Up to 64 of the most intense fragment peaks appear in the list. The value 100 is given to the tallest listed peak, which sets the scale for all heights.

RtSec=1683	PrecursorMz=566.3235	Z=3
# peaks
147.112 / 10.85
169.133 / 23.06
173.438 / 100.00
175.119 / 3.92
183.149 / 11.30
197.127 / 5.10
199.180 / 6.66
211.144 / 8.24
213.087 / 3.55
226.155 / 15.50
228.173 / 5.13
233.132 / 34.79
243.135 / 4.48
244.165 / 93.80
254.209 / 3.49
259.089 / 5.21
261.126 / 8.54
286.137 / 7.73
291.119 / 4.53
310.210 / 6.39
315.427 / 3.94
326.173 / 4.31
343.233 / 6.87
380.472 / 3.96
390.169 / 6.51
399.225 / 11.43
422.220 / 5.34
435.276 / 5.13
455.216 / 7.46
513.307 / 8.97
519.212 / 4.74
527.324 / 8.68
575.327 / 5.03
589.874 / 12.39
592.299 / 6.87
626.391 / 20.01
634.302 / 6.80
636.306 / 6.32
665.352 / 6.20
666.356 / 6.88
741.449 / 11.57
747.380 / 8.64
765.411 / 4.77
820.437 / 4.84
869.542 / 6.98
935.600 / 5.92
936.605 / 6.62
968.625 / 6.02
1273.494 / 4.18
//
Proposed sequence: M(+15.99)IEEPIVKGDIIVPK
Probability: 99%
Alternatives: n/a
Bond coverage: 8 of 14 | Protein: Elongation factor 4 (lepA, Q182F4) | Position in protein: 402-416 | Species: Clostridioides difficile | Precursor neutral mass: 1695.949 Da
What each peak is: y1 = 147.112, b2-CH4SO = 197.127, y2-H2O = 226.155, a2 = 233.132, y2 = 244.165, b2 = 261.126, GDI internal = 286.137, PIV internal = 310.210, b3-CH4SO = 326.173, y3 = 343.233, b3 = 390.169, GDII internal = 399.225, y8++ = 435.276, b4-CH4SO = 455.216, b4 = 519.212, y11++ = 589.874, b6-CH4SO = 665.352, y7 = 741.449, y8 = 869.542

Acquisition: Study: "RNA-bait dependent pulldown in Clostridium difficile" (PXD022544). Biological source: Clostridioides difficile 630. Sample details: strain: 630; material: cell lysate; extract: RNA-bait pull-down eluate (streptavidin beads). Proteins were proteolysed with trypsin. The instrument in this experiment was Orbitrap Fusion; ions were fragmented by HCD.